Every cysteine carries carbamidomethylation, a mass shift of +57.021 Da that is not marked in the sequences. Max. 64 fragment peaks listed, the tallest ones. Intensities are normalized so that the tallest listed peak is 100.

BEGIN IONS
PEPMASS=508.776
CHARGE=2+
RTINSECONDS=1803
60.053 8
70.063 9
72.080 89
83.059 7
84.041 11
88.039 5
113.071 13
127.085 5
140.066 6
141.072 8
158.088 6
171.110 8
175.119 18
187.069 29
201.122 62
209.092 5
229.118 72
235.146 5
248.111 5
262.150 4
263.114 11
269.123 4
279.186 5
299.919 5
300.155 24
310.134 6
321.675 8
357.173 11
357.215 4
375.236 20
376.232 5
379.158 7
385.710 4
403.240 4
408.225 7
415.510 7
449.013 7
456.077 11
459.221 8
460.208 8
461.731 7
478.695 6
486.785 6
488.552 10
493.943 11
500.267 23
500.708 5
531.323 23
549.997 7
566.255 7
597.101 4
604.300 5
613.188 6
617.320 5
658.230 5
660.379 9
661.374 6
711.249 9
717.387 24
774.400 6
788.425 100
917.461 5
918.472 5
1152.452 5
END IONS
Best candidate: VEAGEGVSIR
Confidence in the match: almost certain
Runners-up: nothing close
Modifications: none | Theoretical neutral mass: 1015.5298 Da | Intensity explained: 62% | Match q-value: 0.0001 | Protein: Phosphoribosylformylglycinamidine cyclo-ligase (purM, I3R515) | Location: 311-320 | Neutral mass: 1015.537 Da | Residues whose order the peaks leave open: G6-V7, S8-I9
Fragment matches: 72.080 = immonium V, 175.119 = y1, 187.069 = internal GE, 201.122 = a2, 229.118 = b2, 300.155 = b3, 357.173 = b4, 357.215 = internal GVSI, 375.236 = y3, 385.710 = y8-H2O²⁺, 500.267 = precursor-NH3²⁺, 531.323 = y5, 660.379 = y6, 717.387 = y7, 788.425 = y8, 917.461 = y9, 918.472 = y9+i

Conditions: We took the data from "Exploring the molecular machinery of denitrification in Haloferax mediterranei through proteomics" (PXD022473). Taxon: Haloferax mediterranei ATCC 33500. Recorded for this sample: strain: R-4 (ATCC 33500); material: membrane fraction (detergent micelles); genotype: wild type; treatment: anaerobic with 50 mM nitrate (denitrifying); time: 6 days anaerobic incubation; medium: 20% salt water with 0.5% yeast extract; extract: Triton X-100 solubilised membrane proteins; method: reversed-phase peptide LC, positive ESI QTOF, Auto MS/MS. Protein digestion was performed with trypsin. Fragmentation mode: CID.